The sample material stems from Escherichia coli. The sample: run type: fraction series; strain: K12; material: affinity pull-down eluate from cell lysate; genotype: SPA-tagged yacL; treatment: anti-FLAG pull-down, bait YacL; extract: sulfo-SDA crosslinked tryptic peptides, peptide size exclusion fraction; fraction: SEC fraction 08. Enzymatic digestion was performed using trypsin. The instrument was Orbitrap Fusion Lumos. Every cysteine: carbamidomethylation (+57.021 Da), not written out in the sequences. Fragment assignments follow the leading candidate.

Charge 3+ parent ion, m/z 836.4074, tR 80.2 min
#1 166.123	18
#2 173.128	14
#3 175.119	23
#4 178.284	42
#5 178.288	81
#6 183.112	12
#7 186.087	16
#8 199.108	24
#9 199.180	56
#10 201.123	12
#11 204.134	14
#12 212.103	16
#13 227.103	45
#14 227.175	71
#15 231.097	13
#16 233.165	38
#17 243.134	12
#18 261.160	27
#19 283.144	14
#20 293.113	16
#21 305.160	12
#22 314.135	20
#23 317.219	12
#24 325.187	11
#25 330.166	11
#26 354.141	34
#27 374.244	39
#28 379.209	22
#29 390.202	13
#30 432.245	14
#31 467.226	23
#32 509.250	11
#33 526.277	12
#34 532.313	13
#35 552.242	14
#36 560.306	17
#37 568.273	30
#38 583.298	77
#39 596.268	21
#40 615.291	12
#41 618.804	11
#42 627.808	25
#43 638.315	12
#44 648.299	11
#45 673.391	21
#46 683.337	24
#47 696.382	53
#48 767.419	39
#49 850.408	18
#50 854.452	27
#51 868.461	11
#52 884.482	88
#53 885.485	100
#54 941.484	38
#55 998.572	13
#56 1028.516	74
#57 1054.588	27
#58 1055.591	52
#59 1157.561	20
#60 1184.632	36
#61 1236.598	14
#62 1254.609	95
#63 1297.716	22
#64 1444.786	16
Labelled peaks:
- y1, 175.119
- y3, 379.209
- y4, 526.277
- y5, 583.298
- y6, 696.382
- y7, 767.419
- y8, 854.452
- y9, 941.484
- y10, 1028.516
- y11, 1157.561
- y12, 1254.609
- y12²⁺, 627.808
- b2, 201.123
- y2-NH3, 305.160
- y4-NH3, 509.250
- y12-H2O²⁺, 618.804
- b2-H2O, 183.112
- b7-H2O, 683.337
- a2, 173.128
- int. PES, 314.135
Putative peptide: LSLNDASLFYEPESSSALGFGFR - confident, 99%
Molecular formula: C114H167N27O37 | Explained intensity: 34% | Cleavages seen: 12 of 22 | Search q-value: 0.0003 | Neutral mass: 2506.200 Da | Order not fixed by the main ion series: L1-S2, L3-E11, G21-F22